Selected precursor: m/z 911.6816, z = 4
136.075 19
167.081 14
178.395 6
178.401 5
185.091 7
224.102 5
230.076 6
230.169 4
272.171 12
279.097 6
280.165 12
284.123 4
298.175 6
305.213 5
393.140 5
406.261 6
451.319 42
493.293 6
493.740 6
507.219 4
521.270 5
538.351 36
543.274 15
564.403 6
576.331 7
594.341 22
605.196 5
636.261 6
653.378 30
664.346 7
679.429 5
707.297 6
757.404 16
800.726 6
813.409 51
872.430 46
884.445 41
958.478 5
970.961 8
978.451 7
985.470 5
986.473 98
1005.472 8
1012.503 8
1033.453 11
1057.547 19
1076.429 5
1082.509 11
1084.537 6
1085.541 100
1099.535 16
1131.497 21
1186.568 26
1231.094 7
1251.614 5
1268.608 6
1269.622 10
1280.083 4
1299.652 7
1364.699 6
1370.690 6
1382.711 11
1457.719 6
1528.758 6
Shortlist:
* (+304.21)-TSTYDNVPSLPGS(+79.97)PGEEASALSSQAC(+57.02)DSK(+304.21) (prob. 99%)
PTMs: a TMTpro tag on the N-terminus, phosphorylation on S13, carbamidomethylation on C26 and a TMTpro tag on K29 | Elemental formula: C137[13C]14H242N35[15N]4O60PS | Mass error: +2.2 ppm | Explained intensity: 85% | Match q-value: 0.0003 | Protein match: Rho GTPase-activating protein 25 (ARHGAP25, P42331) | Residues: 499-527 | Taxon: Homo sapiens | Observed mass: 3642.697 Da | Residues the ladder does not order: P8-S9, P11-S13, P14-E17
Labelled peaks: 136.075 [imm Y], 167.081 [internal-PS-H2O], 185.091 [internal-PS], 230.076 [internal-DN], 279.097 [internal-YD], 280.165 [internal-PSL-H2O], 284.123 [internal-PGE], 298.175 [internal-PSL], 305.213 [cleaved tag], 393.140 [internal-YDN], 406.261 [b1], 451.319 [y1], 493.293 [b2], 538.351 [y2], 576.331 [b3-H2O], 594.341 [b3], 605.196 [internal-PGS(+79.97)PGE], 653.378 [y3], 757.404 [b4], 813.409 [y4], 872.430 [b5], 884.445 [y5], 958.478 [a6], 970.961 [y16^2], 986.473 [b6], 1005.472 [y17-H3PO4^2], 1012.503 [y6], 1057.547 [a7], 1082.509 [y7-NH3], 1085.541 [b7], 1099.535 [y7], 1131.497 [y19^2], 1186.568 [y8], 1231.094 [y22-H3PO4^2], 1251.614 [b9-H2O], 1269.622 [b9], 1280.083 [y22^2], 1299.652 [y9], 1364.699 [b10-H2O], 1370.690 [y10], 1382.711 [b10], 1457.719 [y11], 1528.758 [y12]

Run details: The biological material was derived from Homo sapiens. The study examines the dependency of acute leukemia cells on noncanonical PI3Kγ signaling, including PAK1 as a substrate, and the effects of the PI3Kγ inhibitor eganelisib. These runs are two injections of one TMTpro-18plex multiplexed phosphopeptide-enriched sample, so the conditions are mixed within each run. Conditions of this sample: extract: phosphopeptide enrichment (Fe-NTA). Digestion of the proteins employed trypsin. Setup: Orbitrap Fusion Lumos, HCD.